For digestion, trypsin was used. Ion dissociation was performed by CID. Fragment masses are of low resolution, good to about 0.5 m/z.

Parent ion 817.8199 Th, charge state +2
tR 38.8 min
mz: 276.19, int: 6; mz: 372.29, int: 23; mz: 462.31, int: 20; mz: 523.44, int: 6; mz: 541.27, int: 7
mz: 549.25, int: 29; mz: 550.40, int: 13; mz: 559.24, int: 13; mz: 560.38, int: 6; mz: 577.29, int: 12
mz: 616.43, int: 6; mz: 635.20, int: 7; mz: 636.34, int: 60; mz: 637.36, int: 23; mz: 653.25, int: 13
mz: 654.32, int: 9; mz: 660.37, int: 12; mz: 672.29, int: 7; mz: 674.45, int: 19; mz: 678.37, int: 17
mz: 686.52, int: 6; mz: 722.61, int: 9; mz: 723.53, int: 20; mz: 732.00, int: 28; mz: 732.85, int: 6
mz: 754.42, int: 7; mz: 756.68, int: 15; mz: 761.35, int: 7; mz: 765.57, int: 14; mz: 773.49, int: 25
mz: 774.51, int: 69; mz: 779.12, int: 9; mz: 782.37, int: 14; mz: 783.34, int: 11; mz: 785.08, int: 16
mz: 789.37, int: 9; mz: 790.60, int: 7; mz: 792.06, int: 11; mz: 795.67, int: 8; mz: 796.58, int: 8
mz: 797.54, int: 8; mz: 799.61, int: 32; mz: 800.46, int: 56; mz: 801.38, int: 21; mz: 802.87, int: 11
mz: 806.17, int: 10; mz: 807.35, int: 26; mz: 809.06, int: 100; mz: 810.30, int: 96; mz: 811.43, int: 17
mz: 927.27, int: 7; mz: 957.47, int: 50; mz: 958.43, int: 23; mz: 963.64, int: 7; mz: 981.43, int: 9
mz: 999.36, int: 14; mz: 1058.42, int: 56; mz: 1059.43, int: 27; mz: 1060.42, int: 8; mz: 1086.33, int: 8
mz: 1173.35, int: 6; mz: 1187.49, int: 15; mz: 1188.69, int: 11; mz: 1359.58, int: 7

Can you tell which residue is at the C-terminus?
K (lysine).

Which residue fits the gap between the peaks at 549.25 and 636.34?
The gap comes to 87.09. The residue that fits is serine (S), residue mass 87.03.

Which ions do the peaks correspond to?
* 276.19 = y2 +EK
* 462.31 = y4 +GE
* 549.25 = y5 +S
* 636.34 = y6 +S
* 957.47 = y8 +FC(+71.04)
* 1058.42 = y9 +T
* 1187.49 = y10 +E
* 674.45 = y11++ +C(+57.02)
* 732.00 = y12++ +D
* 782.37 = y13++ +T
* 577.29 = b5
* 678.37 = b6 +T
* 999.36 = b8 +FC(+71.04)
* 1086.33 = b9 +S
* 1173.35 = b10 +S
* 1359.58 = b12 +GE
* 773.49 = y13-H2O++
* 559.24 = b5-H2O
* 660.37 = b6-H2O
* 807.35 = b7-H2O
* 981.43 = b8-H2O
* 809.06 = parent-H2O++
* 550.40 = y5 M+1
* 560.38 = b5-H2O M+1
* 637.36 = y6 M+1
* 958.43 = y8 M+1
* 1059.43 = y9 M+1

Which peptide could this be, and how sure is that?
ATDC(+57.02)ETFC(+71.04)SSGEEK
Reliability: 0.90

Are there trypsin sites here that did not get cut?
No missed cleavages.